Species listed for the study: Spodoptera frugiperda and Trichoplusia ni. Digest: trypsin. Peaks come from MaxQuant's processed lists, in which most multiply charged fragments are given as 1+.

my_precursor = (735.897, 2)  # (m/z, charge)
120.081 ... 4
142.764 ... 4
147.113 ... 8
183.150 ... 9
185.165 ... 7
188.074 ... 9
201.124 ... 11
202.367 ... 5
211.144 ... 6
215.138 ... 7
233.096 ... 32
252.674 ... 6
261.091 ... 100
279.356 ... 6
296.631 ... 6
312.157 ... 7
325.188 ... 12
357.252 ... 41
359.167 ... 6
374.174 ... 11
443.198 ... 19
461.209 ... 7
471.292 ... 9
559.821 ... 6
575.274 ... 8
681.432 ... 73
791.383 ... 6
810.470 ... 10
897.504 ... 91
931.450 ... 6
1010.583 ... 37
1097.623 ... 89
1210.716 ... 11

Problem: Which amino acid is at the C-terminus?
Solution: The residue is lysine (K).

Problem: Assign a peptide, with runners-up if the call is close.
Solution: MEISLSEPLNPIK
Conf.: very strong

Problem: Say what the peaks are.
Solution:
- 261.091: b2
- 897.504: y8
- 1097.623: y10
- 681.432: y6
- 357.252: y3
- 1010.583: y9
- 233.096: a2
- 443.198: b4-H2O
- 325.188: int. PLN
- 1210.716: y11
- 201.124: int. IS
- 374.174: b3
- 810.470: y7
- 183.150: int. PL-CO
- 471.292: y4
- 147.113: y1
- 461.209: b4
- 211.144: int. PL

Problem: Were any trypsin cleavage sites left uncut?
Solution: Zero.